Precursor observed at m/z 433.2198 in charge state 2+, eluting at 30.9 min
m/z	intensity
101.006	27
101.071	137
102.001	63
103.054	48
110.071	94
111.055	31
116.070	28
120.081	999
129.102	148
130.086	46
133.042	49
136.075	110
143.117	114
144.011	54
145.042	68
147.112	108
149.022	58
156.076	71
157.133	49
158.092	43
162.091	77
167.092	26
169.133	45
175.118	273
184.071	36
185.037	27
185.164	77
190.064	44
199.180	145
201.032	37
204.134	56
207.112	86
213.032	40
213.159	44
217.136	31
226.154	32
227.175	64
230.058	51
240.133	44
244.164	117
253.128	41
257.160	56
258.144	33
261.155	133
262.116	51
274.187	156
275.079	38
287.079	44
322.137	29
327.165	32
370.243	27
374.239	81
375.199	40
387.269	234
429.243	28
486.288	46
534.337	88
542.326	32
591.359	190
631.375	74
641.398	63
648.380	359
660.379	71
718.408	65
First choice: (+57.02)-C(+57.02)GGFLVR [90%]
Modified residues: carbamidomethylation on the N-terminus and carbamidomethylation on C1
Elemental formula: C37H60N12O10S
Theoretical neutral mass: 864.4276 Da
Precursor error: -3.0 ppm
Matched intensity: 48%
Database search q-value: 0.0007
Protein's organism: Homo sapiens
Peak assignments: F immonium 120.081; C(cam) immonium 133.042; y1-NH3 158.092; y1 175.118; internal LV-CO 185.164; a1 190.064; internal LV 213.159; y2-NH3 257.160; internal GGF 262.116; y2 274.187; b2 275.079; y3-NH3 370.243; internal GGFL 375.199; y3 387.269; y4 534.337; y5 591.359; y6 648.380

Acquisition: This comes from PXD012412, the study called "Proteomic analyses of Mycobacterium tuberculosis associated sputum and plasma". Organisms in this study: Mycobacterium tuberculosis and Homo sapiens. Experimental condition: extract: FASP tryptic digest. Protease used: trypsin. Instrument = Q Exactive; fragmentation = HCD.